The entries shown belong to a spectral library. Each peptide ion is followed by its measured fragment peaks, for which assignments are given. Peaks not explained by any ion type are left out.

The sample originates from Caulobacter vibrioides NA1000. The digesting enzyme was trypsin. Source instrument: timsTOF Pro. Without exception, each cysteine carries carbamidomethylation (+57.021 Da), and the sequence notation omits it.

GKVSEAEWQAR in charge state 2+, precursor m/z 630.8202
267.18	45	b3-18
285.19	77	b3
315.20	11	internal KVS
344.23	31	a4
354.21	22	b4-18
372.22	42	b4
374.22	31	y3
501.27	41	b5
560.30	99	y4
602.31	35	y10(2+)
621.81	35	precursor-18(2+)
671.33	11	y5-18
689.34	56	y5
701.34	30	b7
760.37	153	y6
889.42	98	y7
976.45	311	y8
1057.50	14	y9-18
1075.52	250	y9
1203.61	69	y10
1260.63	999	precursor
ID confidence: very high